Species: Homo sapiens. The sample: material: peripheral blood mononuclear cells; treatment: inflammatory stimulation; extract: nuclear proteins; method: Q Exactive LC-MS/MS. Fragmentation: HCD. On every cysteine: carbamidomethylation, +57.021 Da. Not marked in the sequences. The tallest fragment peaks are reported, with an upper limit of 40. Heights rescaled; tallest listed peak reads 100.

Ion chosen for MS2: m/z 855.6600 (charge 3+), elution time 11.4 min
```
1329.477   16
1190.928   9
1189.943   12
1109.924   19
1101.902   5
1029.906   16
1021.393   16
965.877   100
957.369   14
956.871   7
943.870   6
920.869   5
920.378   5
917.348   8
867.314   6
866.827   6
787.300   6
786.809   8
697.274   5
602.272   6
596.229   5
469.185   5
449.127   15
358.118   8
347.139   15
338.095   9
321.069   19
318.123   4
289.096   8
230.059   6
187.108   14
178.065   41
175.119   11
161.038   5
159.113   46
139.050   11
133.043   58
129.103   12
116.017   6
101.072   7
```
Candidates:
1) SVCCQPTCSRPSCCQTTCCR | 99%
Mods: only the fixed ones
Elemental formula: C93H157N35O36S7
Monoisotopic mass: 2563.9575 Da
Species: Homo sapiens
Order taken from the database: S1-V2, S9-R10, P11-Q15, T17-C19
Explained peaks: {"101.072": "imm Q", "133.043": "imm C(cam)", "159.113": "a2", "175.119": "y1", "187.108": "b2", "289.096": "internal-CQ", "318.123": "y2-17", "321.069": "internal-CC", "347.139": "b3", "449.127": "internal-CCQ", "596.229": "y4", "602.272": "internal-PTCSR", "697.274": "y5", "786.809": "y12^2+", "866.827": "y13^2+", "917.348": "y14^2+", "956.871": "y15-18^2+", "957.369": "y15-17^2+", "965.877": "y15^2+", "1021.393": "y16-17^2+", "1029.906": "y16^2+", "1109.924": "y17^2+", "1189.943": "y18^2+", "1329.477": "y10"}